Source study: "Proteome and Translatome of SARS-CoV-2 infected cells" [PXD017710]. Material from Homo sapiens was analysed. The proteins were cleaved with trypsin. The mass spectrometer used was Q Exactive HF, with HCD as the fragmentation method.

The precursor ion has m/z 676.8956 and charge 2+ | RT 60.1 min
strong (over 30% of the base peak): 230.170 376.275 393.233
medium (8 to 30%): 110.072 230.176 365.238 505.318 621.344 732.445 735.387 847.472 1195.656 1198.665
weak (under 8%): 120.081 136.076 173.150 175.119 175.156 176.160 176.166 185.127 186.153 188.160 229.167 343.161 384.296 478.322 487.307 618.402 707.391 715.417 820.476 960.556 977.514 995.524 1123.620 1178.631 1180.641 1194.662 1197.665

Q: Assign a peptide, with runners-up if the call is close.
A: [+229.1629]-YIDNLEK[+229.1629] (99%)

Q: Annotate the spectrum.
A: 136.076 is imm. Y; 230.170 is whole tag; 343.161 is internal IDN; 365.238 is a1+; 376.275 is y1+; 393.233 is b1+; 478.322 is a2+; 487.307 is y2-H2O+; 505.318 is y2+; 618.402 is y3+; 621.344 is b3+; 707.391 is a4+; 715.417 is y4-NH3+; 732.445 is y4+; 735.387 is b4+; 847.472 is y5+; 960.556 is y6+; 977.514 is b6+

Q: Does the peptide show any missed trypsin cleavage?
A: No.

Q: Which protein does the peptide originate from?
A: Integrin alpha-6 (ITGA6, P23229), residues 1110 to 1116.

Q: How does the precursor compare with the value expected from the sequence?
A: Calculation gives m/z 676.8949, hence an error of +1.0 ppm.